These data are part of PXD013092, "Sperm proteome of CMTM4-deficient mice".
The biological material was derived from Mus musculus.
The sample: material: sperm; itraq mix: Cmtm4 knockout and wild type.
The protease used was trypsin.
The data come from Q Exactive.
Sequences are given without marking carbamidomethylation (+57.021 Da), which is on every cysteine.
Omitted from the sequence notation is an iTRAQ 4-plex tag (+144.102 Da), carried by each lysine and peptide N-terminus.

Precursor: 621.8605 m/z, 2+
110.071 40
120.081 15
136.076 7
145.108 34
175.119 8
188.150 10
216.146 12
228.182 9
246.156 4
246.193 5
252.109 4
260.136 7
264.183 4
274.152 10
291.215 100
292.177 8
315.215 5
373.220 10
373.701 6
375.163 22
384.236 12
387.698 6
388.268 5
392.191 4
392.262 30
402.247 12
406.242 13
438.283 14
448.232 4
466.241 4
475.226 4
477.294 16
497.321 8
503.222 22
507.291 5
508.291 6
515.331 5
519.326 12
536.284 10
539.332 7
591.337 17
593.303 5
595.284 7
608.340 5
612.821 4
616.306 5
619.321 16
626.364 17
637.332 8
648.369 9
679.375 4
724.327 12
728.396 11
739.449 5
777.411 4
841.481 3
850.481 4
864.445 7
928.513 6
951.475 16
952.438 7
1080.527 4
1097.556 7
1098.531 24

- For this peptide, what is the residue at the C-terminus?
  Lysine [K].

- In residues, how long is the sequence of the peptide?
  A total of 8 residues.

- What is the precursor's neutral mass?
  1241.706 Da, the result of (m/z minus 1.00728) times 2.

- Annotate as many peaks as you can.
  - 291.215: y1 +K
- 477.294: y2 +W
- 591.337: y3 +N
- 728.396: y4 +H
- 841.481: y5 +L
- 928.513: y6 +S
- 216.146: b1 +A
- 315.215: b2 +V
- 402.247: b3 +S
- 515.331: b4 +L
- 384.236: b3-H2O
- 497.321: b4-H2O
- 188.150: a1
- 110.071: imm H
- 145.108: cleaved tag

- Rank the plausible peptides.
    AVSLHNWK (very strong)

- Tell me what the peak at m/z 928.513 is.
  m/z 928.513, ion y6, the last 6 residues (SLHNWK), charge 1+.

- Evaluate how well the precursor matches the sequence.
  m/z calculated: 621.8635. Resulting error: -4.8 ppm.